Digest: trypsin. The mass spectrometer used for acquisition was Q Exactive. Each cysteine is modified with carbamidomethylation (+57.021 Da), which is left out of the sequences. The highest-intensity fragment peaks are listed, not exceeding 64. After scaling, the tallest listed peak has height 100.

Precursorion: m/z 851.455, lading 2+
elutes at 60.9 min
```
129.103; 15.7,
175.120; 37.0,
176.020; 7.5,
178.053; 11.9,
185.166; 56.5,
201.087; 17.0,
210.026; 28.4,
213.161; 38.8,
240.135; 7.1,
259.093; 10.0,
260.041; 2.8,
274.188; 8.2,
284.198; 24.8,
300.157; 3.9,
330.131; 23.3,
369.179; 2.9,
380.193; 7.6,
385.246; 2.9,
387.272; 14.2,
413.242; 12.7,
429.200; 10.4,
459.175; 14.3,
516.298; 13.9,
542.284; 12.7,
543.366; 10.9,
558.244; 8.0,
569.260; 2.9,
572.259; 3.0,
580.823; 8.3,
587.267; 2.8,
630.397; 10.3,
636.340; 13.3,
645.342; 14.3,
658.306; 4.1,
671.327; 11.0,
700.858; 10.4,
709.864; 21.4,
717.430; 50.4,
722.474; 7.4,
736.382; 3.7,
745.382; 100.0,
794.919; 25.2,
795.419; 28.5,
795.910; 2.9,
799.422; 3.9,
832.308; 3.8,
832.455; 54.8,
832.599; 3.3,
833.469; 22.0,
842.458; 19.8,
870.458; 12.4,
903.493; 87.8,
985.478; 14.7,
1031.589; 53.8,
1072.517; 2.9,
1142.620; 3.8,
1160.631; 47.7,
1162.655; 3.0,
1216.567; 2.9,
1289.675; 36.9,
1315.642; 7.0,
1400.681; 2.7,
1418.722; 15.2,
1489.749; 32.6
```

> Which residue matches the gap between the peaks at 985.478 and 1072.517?
The gap comes to 87.039. The residue that fits is serine (S), residue mass 87.032.

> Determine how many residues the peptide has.
The peptide has 16 residues.

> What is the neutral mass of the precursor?
Evaluating 2 × (m/z − 1.00728) gives 1700.895 Da.

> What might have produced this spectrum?
IVAEEEKADSSGVIVR (secure, 99%)

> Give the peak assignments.
y14++ = 745.382; y9 = 903.493; a2 = 185.166; y8 = 832.455; y10 = 1031.589; y7 = 717.430; y11 = 1160.631; b2 = 213.161; y1 = 175.120; y12 = 1289.675; y14 = 1489.749; y15++ iso1 = 795.419; y15++ = 794.919; b3 = 284.198; internal AEE = 330.131; y13++ = 709.864; p-H2O++ = 842.458; internal AE = 201.087; y13 = 1418.722; b9 = 985.478; internal AEEE = 459.175; y12++ = 645.342; y3 = 387.272; y10++ = 516.298; y12-H2O++ = 636.340; b4 = 413.242; b5 = 542.284; b8 = 870.458; b6 = 671.327; y5 = 543.366; y13-H2O++ = 700.858; internal VAEE = 429.200; y6 = 630.397; internal EE = 259.093; y11++ = 580.823; y2 = 274.188; b13 = 1315.642; b7 = 799.422; internal VAE = 300.157; y11-H2O = 1142.620; y14-H2O++ = 736.382; a4 = 385.246; b12 = 1216.567; b10 = 1072.517

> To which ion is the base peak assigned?
At m/z 745.382: y14++, corresponding to the last 14 residues (AEEEKADSSGVIVR), charge 2+.

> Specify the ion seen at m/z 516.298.
The annotation at m/z 516.298 is y10++, which stands for the last 10 residues (KADSSGVIVR), charge 2+.